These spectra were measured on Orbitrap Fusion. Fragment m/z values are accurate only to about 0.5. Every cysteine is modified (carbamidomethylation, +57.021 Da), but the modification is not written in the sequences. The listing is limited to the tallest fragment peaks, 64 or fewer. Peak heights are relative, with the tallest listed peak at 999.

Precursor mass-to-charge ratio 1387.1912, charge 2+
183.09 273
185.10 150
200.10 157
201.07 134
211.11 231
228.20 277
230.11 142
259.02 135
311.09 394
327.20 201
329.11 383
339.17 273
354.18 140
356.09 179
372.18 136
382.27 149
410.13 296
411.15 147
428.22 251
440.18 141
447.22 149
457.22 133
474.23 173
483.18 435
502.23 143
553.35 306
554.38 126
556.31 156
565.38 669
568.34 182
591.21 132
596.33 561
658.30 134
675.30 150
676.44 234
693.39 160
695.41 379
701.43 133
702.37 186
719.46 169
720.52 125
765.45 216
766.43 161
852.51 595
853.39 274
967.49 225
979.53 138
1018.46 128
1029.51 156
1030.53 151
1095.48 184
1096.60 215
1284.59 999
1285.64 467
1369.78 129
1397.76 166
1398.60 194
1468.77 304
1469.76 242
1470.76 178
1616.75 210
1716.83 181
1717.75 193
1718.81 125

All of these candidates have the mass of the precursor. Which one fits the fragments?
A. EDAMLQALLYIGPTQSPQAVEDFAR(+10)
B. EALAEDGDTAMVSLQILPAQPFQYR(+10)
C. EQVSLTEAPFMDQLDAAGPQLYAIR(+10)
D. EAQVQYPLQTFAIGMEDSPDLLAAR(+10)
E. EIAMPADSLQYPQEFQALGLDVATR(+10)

The answer is D.

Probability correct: 99%
Fragment ions: 183.09 b2-H2O | 185.10 y1 | 201.07 b2 | 311.09 b3-H2O | 327.20 y3 | 329.11 b3 | 410.13 b4-H2O | 428.22 b4 | 440.18 y4 | 553.35 y5 | 554.38 y5 13C | 556.31 b5 | 701.43 b6-H2O | 702.37 b6-NH3 | 719.46 b6 | 765.45 y7 | 852.51 y8 | 853.39 y8 13C | 967.49 y9 | 979.53 y18²⁺ | 1029.51 a9 | 1096.60 y10 | 1284.59 y12 | 1285.64 y12 13C | 1397.76 y13 | 1468.77 y14 | 1469.76 y14 13C | 1716.83 y16 | 1717.75 y16 13C